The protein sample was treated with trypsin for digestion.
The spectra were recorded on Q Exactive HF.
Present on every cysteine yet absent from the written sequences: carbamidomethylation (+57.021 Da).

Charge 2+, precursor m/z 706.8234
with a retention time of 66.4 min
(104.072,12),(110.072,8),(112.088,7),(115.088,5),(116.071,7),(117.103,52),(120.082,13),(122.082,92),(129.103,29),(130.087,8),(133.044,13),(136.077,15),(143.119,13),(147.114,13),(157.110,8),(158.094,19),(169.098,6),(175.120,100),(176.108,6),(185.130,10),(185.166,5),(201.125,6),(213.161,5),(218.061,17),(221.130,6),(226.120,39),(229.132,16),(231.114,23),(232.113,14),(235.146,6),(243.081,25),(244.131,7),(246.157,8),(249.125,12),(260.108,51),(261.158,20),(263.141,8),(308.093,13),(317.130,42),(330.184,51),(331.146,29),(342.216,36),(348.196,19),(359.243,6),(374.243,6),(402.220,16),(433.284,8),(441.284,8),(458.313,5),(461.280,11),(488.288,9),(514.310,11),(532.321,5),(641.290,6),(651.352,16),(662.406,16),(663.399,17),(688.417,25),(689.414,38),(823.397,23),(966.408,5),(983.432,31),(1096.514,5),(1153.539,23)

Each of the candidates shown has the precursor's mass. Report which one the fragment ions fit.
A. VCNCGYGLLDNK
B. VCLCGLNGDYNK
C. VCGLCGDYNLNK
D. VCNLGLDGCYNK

Answer: C
Matched b and y ions stand at 5 for A, 5 for B, 11 for C and 4 for D.

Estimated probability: 0.99
Peak labels:
147.114 → y1
261.158 → y2
374.243 → y3
488.288 → y4
651.352 → y5
823.397 → y7
983.432 → y8
1096.514 → y9
1153.539 → y10
260.108 → b2
317.130 → b3
129.103 → y1-H2O
130.087 → y1-NH3
244.131 → y2-NH3
966.408 → y8-NH3
232.113 → a2
331.146 → int(CGL)
133.044 → immonium C(cam)
136.077 → immonium Y